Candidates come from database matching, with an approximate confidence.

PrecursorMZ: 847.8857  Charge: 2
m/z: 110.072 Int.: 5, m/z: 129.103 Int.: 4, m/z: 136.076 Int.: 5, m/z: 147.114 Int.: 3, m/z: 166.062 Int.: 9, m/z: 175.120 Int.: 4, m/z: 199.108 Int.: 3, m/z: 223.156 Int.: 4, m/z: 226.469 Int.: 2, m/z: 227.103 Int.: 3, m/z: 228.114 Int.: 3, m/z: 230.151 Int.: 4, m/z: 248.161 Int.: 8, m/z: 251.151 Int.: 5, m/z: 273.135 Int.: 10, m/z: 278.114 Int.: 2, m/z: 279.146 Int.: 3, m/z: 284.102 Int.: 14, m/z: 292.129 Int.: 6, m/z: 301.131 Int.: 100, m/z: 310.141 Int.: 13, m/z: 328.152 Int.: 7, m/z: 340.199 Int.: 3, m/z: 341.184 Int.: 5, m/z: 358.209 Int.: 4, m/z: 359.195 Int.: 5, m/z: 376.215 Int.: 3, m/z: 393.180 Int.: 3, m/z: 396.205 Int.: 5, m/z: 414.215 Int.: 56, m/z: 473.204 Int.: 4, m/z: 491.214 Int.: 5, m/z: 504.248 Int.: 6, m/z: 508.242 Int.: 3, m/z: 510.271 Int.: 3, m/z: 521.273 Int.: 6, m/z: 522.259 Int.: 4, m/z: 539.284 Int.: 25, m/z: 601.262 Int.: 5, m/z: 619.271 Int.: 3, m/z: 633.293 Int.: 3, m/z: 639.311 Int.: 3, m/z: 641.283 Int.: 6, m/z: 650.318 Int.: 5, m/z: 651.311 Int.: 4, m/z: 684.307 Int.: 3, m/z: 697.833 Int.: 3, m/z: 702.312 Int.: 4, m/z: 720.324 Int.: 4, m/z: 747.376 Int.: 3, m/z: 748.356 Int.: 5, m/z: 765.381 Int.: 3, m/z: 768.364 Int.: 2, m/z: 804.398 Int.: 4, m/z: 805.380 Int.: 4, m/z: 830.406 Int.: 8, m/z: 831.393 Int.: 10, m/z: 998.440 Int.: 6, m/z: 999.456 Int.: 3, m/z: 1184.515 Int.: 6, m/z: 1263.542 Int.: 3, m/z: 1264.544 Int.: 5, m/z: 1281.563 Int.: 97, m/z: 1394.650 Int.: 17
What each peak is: 110.07 = imm H; 136.08 = imm Y; 175.12 = y1; 223.16 = internal-HL-CO; 251.15 = internal-HL; 273.14 = a2; 301.13 = b2; 396.21 = b3-H2O; 414.22 = b3; 491.21 = y8-NH3 2+; 510.27 = y4; 639.31 = y5; 641.28 = y11 2+; 697.83 = y12 2+; 768.36 = y6; 998.44 = y8; 1184.52 = y10; 1263.54 = y11-H2O; 1264.54 = y11-NH3; 1281.56 = y11; 1394.65 = y12
Top candidate: YHLPGETEEEFSTR - almost certain
PTMs: none
Mass error: -0.9 ppm
Explained intensity: 61%
Cleavages seen: 8 of 13
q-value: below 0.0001

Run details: Enzyme used for proteolysis: trypsin. Fragmentation | HCD.